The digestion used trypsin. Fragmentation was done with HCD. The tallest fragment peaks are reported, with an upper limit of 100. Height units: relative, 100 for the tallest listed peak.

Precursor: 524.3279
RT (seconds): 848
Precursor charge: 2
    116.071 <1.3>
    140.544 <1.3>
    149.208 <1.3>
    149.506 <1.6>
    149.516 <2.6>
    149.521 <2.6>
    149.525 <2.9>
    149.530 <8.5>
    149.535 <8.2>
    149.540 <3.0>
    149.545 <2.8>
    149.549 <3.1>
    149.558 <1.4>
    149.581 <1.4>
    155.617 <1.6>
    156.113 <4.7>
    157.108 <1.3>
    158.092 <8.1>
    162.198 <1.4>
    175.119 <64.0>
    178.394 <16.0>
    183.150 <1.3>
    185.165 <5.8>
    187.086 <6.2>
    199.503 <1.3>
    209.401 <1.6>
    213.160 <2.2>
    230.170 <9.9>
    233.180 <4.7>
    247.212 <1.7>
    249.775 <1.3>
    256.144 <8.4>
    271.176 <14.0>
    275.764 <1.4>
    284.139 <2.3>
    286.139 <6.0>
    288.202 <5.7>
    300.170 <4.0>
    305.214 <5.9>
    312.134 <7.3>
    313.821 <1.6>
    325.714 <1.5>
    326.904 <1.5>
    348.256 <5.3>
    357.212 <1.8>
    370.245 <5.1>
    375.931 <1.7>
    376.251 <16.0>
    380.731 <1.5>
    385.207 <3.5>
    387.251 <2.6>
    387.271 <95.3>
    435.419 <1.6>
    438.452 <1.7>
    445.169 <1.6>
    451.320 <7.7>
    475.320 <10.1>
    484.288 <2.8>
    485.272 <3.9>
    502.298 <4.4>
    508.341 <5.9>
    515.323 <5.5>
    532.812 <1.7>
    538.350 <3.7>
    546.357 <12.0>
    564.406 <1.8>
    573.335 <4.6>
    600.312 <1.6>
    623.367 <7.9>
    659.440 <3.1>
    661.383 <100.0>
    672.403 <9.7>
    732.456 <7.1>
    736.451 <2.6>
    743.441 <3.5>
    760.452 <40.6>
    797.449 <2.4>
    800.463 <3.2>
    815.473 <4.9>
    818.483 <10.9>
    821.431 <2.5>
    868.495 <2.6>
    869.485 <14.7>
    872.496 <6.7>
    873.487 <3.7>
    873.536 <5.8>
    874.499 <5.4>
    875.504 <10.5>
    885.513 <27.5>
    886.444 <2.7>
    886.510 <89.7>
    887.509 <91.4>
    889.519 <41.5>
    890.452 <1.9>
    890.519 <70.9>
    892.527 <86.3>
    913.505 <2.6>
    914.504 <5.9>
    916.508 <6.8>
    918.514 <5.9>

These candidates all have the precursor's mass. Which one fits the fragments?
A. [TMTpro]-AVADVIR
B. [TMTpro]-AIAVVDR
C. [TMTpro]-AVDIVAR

[TMTpro]-AVADVIR, option A.

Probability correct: 99%
Fragment annotation: 157.108 = y1-18, 158.092 = y1-17, 175.119 = y1, 271.176 = y2-17, 286.139 = int VAD, 288.202 = y2, 305.214 = whole tag, 348.256 = a1, 370.245 = y3-17, 376.251 = b1, 385.207 = int VADV, 387.271 = y3, 475.320 = b2, 484.288 = y4-18, 485.272 = y4-17, 502.298 = y4, 515.323 = precursor-18^2, 546.357 = b3, 573.335 = y5, 661.383 = b4, 672.403 = y6, 732.456 = a5, 760.452 = b5, 873.536 = b6